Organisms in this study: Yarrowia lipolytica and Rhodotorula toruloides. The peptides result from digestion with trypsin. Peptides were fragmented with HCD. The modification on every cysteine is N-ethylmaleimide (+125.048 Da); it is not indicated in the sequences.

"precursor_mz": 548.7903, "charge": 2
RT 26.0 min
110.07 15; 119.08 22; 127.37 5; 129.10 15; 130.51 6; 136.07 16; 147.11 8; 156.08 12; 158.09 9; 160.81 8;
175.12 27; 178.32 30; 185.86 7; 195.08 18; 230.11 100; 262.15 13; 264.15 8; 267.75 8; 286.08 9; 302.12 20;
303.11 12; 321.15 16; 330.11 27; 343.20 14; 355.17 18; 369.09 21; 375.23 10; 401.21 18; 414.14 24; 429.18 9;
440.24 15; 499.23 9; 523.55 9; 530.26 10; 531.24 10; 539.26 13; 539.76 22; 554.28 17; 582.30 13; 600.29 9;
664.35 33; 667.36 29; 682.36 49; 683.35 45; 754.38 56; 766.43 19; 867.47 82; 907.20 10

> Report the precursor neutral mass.
Applying (m/z − 1.00728) × 2 yields 1095.566 Da.

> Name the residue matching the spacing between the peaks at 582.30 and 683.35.
The observed gap, 101.05, agrees with the residue mass of threonine (T), 101.05.

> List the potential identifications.
TQLATVQAQH [firm]

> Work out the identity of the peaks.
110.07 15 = immonium H; 119.08 22 = n/a; 127.37 5 = n/a; 129.10 15 = n/a; 130.51 6 = n/a; 136.07 16 = n/a; 147.11 8 = n/a; 156.08 12 = y1; 158.09 9 = n/a; 160.81 8 = n/a;
175.12 27 = n/a; 178.32 30 = n/a; 185.86 7 = n/a; 195.08 18 = n/a; 230.11 100 = b2; 262.15 13 = n/a; 264.15 8 = n/a; 267.75 8 = n/a; 286.08 9 = n/a; 302.12 20 = n/a;
303.11 12 = n/a; 321.15 16 = n/a; 330.11 27 = n/a; 343.20 14 = b3; 355.17 18 = y3; 369.09 21 = n/a; 375.23 10 = n/a; 401.21 18 = n/a; 414.14 24 = n/a; 429.18 9 = n/a;
440.24 15 = n/a; 499.23 9 = n/a; 523.55 9 = n/a; 530.26 10 = n/a; 531.24 10 = n/a; 539.26 13 = n/a; 539.76 22 = n/a; 554.28 17 = n/a; 582.30 13 = y5; 600.29 9 = n/a;
664.35 33 = n/a; 667.36 29 = n/a; 682.36 49 = n/a; 683.35 45 = y6; 754.38 56 = y7; 766.43 19 = n/a; 867.47 82 = y8; 907.20 10 = n/a

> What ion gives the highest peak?
mz=230.11; ion=b2; description=the first 2 residues (TQ), charge 1+

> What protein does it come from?
Cell polarity protein, Tea1 (Rt10032_c05g2231, A0A511KFM6, Rhodotorula toruloides), residues 1140 to 1149; the same sequence is also encoded elsewhere (other genes: 2).

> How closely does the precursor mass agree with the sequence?
That is an error of -1.1 ppm, since the calculated m/z is 548.7909.